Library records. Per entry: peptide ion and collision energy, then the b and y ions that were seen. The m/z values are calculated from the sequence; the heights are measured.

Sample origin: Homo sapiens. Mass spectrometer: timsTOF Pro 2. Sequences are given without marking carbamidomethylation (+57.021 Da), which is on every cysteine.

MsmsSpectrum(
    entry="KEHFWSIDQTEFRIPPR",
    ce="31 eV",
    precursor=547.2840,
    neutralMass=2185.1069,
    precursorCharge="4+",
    mz_values=[482.309, 508.288, 542.272, 586.280, 629.831, 686.373, 728.352, 729.889, 815.383, 896.462],
    intensity_values=[7212, 7788, 1786, 2856, 10000, 6069, 3999, 4785, 5356, 5498],
    annotation=["y4", "y8++", "b4", "b9++", "y10++", "y11++", "b5", "y12++", "b6", "y14++"]
)

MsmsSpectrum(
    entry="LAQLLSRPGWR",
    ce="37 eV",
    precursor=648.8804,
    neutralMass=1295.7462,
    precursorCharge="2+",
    mz_values=[313.187, 418.220, 426.271, 515.273, 539.355, 782.488, 871.490, 879.541],
    intensity_values=[7896, 7896, 3999, 1895, 7788, 10000, 4841, 5894],
    annotation=["b3", "y3", "b4", "y4", "b5", "b7", "y7", "b8"]
)

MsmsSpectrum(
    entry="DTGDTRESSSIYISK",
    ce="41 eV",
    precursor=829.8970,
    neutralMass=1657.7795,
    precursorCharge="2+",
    mz_values=[234.145, 347.229, 490.178, 510.292, 623.376, 646.279, 710.408, 797.440, 884.472, 1036.418, 1149.502, 1312.565, 1425.649],
    intensity_values=[10000, 7207, 1740, 6396, 2732, 5220, 3044, 2610, 3975, 1180, 3914, 4163, 1490],
    annotation=["y2", "y3", "b5", "y4", "y5", "b6", "y6", "y7", "y8", "b10", "b11", "b12", "b13"]
)

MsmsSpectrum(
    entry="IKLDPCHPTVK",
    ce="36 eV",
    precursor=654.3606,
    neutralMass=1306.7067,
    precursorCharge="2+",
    mz_values=[355.270, 444.282, 470.297, 581.341, 727.381, 741.371, 838.424, 864.440, 953.451, 1062.540, 1066.535, 1194.630],
    intensity_values=[5347, 5938, 3101, 588, 3584, 1337, 10000, 4011, 6147, 963, 3958, 3635],
    annotation=["b3", "y4", "b4", "y5", "b6", "y6", "y7", "b7", "y8", "b9", "y9", "y10"]
)

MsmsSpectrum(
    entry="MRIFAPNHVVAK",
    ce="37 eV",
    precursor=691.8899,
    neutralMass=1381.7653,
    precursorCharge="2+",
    mz_values=[317.218, 548.301, 553.346, 619.338, 716.391, 764.441, 830.434, 967.493, 1066.562, 1095.631, 1236.667],
    intensity_values=[5952, 3254, 3809, 5239, 1508, 873, 10000, 2063, 1746, 3809, 5317],
    annotation=["y3", "b4", "y5", "b5", "b6", "y7", "b7", "b8", "b9", "y10", "b11"]
)

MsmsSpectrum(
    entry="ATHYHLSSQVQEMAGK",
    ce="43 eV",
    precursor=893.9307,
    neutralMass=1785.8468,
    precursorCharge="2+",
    mz_values=[310.151, 473.214, 535.254, 610.273, 663.313, 723.357, 810.389, 977.472, 1025.480, 1064.504, 1124.548, 1177.588, 1252.607, 1314.647, 1381.650, 1477.710, 1512.690],
    intensity_values=[4658, 8218, 7124, 10000, 7261, 7808, 7671, 6987, 5889, 6577, 1506, 7534, 9043, 5068, 3562, 7124, 5479],
    annotation=["b3", "b4", "y5", "b5", "y6", "b6", "b7", "y9", "b9", "y10", "b10", "y11", "b11", "y12", "b12", "y13", "b13"]
)

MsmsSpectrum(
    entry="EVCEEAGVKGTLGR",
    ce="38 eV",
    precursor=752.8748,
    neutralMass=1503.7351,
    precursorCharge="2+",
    mz_values=[389.149, 446.272, 503.294, 518.192, 631.389, 647.234, 718.271, 730.457, 775.293, 787.478, 858.516, 874.361, 987.558, 1002.456, 1059.478, 1116.601, 1160.525, 1273.609, 1276.631],
    intensity_values=[10000, 4807, 5469, 2708, 3535, 2817, 2430, 3315, 1215, 5361, 3481, 2761, 3149, 3591, 3206, 3647, 2045, 2983, 1215],
    annotation=["b3", "y4", "y5", "b4", "y6", "b5", "b6", "y7", "b7", "y8", "y9", "b8", "y10", "b9", "b10", "y11", "b11", "b12", "y12"]
)

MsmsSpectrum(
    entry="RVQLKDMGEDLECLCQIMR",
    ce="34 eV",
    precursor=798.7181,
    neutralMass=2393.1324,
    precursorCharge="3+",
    mz_values=[306.159, 497.319, 529.277, 547.302, 586.790, 643.332, 669.304, 707.333, 707.853, 740.441, 787.869, 820.417, 949.417, 980.447, 1109.490, 1110.518, 1172.573, 1222.574],
    intensity_values=[2673, 1089, 4456, 6338, 10000, 6040, 7329, 4060, 8418, 8120, 9209, 6831, 5444, 5942, 5742, 6636, 5049, 3169],
    annotation=["y2", "b4", "b9++", "y4", "b10++", "b11++", "y10++", "y5", "b12++", "b6", "b13++", "y6", "y15++", "y7", "y8", "b18++", "b10", "y9"]
)

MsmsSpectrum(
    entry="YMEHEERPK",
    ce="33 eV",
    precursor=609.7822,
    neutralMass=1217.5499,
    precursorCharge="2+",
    mz_values=[400.267, 529.309, 561.213, 658.352, 690.255, 795.411, 924.453, 1055.494],
    intensity_values=[3176, 6118, 10000, 5410, 2235, 8823, 2705, 1177],
    annotation=["y3", "y4", "b4", "y5", "b5", "y6", "y7", "y8"]
)

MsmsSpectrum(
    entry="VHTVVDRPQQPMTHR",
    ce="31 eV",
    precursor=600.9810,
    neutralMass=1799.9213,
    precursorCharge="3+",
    mz_values=[237.135, 338.182, 497.748, 536.319, 544.266, 575.799, 633.312, 641.319, 682.846, 732.380, 782.904, 851.434, 897.436, 994.489, 1160.617],
    intensity_values=[2366, 3154, 2903, 2366, 1542, 3765, 2725, 1147, 2438, 5664, 10000, 2903, 1111, 717, 2330],
    annotation=["b2", "b3", "y8++", "b5", "y4", "y9++", "y10++", "y5", "y11++", "y12++", "y13++", "y14++", "y7", "y8", "b10"]
)

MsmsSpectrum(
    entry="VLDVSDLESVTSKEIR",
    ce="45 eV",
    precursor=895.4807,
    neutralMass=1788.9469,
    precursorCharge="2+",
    mz_values=[328.187, 514.287, 629.314, 733.420, 742.398, 832.489, 871.441, 919.521, 1048.563, 1161.647, 1276.674, 1363.706, 1462.775, 1577.802],
    intensity_values=[10000, 8945, 7764, 5659, 5659, 5923, 9341, 8813, 1184, 3420, 5527, 8027, 9473, 8159],
    annotation=["b3", "b5", "b6", "y6", "b7", "y7", "b8", "y8", "y9", "y10", "y11", "y12", "y13", "y14"]
)